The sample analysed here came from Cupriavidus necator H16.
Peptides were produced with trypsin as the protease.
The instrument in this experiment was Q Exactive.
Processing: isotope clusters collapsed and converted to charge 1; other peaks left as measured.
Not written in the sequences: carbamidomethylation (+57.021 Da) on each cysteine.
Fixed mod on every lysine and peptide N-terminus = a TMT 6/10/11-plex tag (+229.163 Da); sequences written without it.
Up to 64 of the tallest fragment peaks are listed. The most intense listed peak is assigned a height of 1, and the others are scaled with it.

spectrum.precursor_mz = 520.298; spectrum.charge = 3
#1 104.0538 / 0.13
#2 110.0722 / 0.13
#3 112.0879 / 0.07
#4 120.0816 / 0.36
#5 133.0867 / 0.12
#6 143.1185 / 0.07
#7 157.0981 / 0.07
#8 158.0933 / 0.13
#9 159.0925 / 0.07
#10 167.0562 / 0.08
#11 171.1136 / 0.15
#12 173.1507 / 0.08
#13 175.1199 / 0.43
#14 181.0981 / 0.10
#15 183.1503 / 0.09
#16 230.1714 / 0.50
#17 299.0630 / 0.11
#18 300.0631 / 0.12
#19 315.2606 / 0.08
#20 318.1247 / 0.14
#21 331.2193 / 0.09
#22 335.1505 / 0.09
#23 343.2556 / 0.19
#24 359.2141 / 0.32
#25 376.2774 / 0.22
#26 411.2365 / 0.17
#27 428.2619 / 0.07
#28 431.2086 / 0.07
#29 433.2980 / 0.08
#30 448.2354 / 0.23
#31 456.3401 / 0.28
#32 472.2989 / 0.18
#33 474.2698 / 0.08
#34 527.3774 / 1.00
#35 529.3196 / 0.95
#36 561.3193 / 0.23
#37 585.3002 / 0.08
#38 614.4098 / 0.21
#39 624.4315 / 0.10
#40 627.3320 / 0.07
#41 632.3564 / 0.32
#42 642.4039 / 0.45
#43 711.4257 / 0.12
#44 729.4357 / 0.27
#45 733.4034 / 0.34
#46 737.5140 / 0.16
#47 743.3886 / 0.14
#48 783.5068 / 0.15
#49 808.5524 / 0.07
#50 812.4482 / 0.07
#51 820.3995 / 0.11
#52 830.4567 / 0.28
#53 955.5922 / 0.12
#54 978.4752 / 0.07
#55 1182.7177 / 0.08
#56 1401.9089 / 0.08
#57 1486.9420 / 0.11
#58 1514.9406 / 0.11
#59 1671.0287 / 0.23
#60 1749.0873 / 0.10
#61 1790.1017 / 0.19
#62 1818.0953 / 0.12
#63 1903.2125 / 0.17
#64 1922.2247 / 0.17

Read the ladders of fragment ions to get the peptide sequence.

The precursor at m/z 520.298, charge 3+, has a neutral mass of 1557.872 Da.

In the y series, reading runs from the C-terminus and begins at water plus a proton (19.018):
y1 175.1199: +156.1021 = R
y2 335.1505: +160.0306 = C(+57.02)
y3 448.2354: +113.0849 = L/I
y4 561.3193: +113.0839 = L/I
y5 632.3564: +71.0371 = A
y6 733.4034: +101.0470 = T
y7 830.4567: +97.0533 = P
Step from the final y ion to the whole peptide (MH+): 728.42 = a gap, left open

Here is the b series, read from the N-terminus and starting from a proton (1.007):
b1 359.2141: +358.2068 = E with the terminal +229.16
b2 472.2989: +113.0848 = L/I
b3 529.3196: +57.0207 = G
b4 642.4039: +113.0843 = L/I
b5 729.4357: +87.0318 = S

Record: peptide EIGISPTALLCR, matched; mass 1557.875 Da, calculated. Note that the steps do not separate L from I.

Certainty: very strong, 99%
Identified fragments:
175.1199  y1 +R
335.1505  y2 +C
448.2354  y3 +L
561.3193  y4 +L
632.3564  y5 +A
733.4034  y6 +T
830.4567  y7 +P
359.2141  b1 +E
472.2989  b2 +I
529.3196  b3 +G
642.4039  b4 +I
729.4357  b5 +S
158.0933  y1-NH3
318.1247  y2-NH3
431.2086  y3-NH3
812.4482  y7-H2O
711.4257  b5-H2O
331.2193  a1
614.4098  a4
112.0879  imm. R-NH3
230.1714  tag ion